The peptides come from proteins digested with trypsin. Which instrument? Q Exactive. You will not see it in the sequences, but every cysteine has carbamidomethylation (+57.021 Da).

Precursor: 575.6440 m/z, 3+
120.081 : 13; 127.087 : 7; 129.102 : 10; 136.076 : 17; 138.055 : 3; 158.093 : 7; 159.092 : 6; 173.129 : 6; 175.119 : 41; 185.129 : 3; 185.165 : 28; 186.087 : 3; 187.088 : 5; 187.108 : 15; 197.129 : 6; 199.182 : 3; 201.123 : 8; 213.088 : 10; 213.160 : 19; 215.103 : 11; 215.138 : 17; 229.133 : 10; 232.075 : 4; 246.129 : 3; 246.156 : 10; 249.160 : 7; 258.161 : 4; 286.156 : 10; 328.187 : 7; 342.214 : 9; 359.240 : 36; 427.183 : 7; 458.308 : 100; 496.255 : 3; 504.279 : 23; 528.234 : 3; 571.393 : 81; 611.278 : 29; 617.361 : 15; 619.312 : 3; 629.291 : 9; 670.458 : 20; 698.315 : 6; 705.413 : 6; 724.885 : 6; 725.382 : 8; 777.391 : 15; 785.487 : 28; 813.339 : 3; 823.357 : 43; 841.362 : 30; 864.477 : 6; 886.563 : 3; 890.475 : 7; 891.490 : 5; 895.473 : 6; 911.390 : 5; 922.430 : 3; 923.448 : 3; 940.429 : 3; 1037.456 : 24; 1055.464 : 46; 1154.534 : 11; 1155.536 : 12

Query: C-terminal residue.
Arginine, R.

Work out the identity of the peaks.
{"458.308": "y4", "571.393": "y5", "1055.464": "b9", "823.357": "b7-H2O", "175.119": "y1", "359.240": "y3", "841.362": "b7", "611.278": "b5-H2O", "785.487": "y7", "185.165": "int. VI-CO", "1037.456": "b9-H2O", "670.458": "y6", "213.160": "int. VI", "215.138": "a2", "187.108": "int. DV-CO", "1155.536": "b10 isotope", "215.103": "int. DV", "1154.534": "b10", "229.133": "y2-NH3", "213.088": "int. DP", "246.156": "y2", "342.214": "y3-NH3", "629.291": "b5", "427.183": "int. DPDV", "328.187": "int. DVI", "158.093": "y1-NH3", "528.234": "b9++", "496.255": "b4-H2O", "923.448": "b8-H2O isotope", "922.430": "b8-H2O", "940.429": "b8", "185.129": "int. LA"}

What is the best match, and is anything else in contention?
ELDRDPDVDVIVLAR (almost certain, 99%)

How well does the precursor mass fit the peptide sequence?
Against the calculated m/z of 575.6441, the error is -0.2 ppm.